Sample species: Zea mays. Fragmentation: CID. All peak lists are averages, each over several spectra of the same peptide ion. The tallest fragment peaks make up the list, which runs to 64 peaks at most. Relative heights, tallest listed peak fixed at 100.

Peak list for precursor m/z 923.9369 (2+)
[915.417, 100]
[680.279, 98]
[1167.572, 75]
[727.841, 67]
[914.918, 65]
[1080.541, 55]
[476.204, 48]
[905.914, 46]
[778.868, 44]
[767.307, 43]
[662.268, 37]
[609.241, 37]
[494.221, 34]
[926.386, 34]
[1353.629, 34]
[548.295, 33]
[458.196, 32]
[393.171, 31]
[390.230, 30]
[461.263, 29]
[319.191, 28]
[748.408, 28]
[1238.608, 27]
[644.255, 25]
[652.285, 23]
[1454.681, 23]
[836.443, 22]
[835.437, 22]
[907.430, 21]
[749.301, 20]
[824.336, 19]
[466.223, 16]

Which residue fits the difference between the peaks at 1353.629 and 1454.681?
Gap: 101.052 | Match: threonine (T) | Residue mass: 101.048

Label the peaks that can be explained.
m/z 319.19: y3
m/z 390.23: y4
m/z 393.17: b4
m/z 461.26: y5
m/z 466.22: a5
m/z 476.20: b5-H2O
m/z 494.22: b5
m/z 548.30: y6
m/z 609.24: b6
m/z 652.29: a7
m/z 662.27: b7-H2O
m/z 680.28: b7
m/z 727.84: y16²⁺
m/z 748.41: y8
m/z 749.30: b8-H2O
m/z 767.31: b8
m/z 824.34: b9
m/z 835.44: y9
m/z 836.44: y9 13C
m/z 914.92: precursor-H2O²⁺
m/z 915.42: precursor-NH3²⁺
m/z 1080.54: y12
m/z 1167.57: y13
m/z 1238.61: y14
m/z 1353.63: y15
m/z 1454.68: y16

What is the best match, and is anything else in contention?
AGYTTN[Deamidated]ASGTSSSISAATAK [0.99]